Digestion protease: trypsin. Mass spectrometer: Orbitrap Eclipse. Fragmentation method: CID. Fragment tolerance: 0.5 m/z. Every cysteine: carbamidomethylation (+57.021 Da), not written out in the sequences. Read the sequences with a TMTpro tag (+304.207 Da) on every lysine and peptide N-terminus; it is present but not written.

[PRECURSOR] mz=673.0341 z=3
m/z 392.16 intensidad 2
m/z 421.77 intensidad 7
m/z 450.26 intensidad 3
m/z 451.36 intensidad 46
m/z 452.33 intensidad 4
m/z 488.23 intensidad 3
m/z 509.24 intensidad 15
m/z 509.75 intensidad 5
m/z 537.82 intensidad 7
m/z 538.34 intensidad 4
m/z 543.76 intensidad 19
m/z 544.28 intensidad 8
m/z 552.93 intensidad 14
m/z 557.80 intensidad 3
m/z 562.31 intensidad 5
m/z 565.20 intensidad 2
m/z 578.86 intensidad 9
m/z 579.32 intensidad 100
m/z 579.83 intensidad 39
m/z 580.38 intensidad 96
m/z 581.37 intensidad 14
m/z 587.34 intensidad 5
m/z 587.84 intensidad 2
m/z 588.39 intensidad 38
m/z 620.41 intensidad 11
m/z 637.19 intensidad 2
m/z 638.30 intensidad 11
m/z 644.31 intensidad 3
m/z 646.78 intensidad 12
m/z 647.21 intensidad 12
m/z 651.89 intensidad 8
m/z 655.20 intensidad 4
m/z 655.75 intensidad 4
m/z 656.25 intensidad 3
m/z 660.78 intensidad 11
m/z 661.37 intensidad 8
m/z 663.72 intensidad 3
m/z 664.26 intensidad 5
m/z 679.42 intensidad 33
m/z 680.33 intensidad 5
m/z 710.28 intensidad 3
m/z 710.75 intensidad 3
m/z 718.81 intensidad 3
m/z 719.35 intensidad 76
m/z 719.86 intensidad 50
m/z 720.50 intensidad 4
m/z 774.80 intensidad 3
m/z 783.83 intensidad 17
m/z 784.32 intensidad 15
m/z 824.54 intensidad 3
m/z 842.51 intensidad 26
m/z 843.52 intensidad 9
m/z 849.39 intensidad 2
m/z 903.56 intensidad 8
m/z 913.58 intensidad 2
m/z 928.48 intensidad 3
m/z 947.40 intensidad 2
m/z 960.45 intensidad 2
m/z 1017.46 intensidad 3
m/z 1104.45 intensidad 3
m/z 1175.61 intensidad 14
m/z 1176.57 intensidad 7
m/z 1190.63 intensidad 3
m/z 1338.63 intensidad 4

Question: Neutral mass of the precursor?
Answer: By the relation M = (m/z − 1.00728) × 3, M is 2016.080 Da.

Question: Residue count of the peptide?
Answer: Residue count: 13.

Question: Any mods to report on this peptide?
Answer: The answer is no.

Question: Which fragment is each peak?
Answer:
y1 +K	451.36
y2 +E	580.38
y3 +V	679.42
y4 +Y	842.51
y4++	421.77
y5 +A	913.58
y8++ +GGS	557.80
b1 +S	392.16
b3 +ID	620.41
b5 +PW	903.56
b6 +G	960.45
b7 +G	1017.46
b7++	509.24
b8 +S	1104.45
b8++	552.93
b9 +A	1175.61
b9++	588.39
b10 +Y	1338.63
b11++ +V	719.35
b12++ +E	783.83
y2-H2O	562.31
y4-H2O	824.54
b8-H2O++	543.76
b9-H2O++	579.32
b10-H2O++	660.78
y1 isotope	452.33
y2 isotope	581.37
y3 isotope	680.33
y4 isotope	843.52
b9 isotope	1176.57

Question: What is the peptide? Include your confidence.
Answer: {"SIDPWGGSAYVEK": "near certain"}

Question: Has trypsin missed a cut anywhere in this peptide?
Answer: No.

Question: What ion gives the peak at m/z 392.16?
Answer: Assignment for m/z 392.16: b1, i.e. the first residue (S), charge 1+.

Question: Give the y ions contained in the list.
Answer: y1, y2, y3, y4, y5 and y8.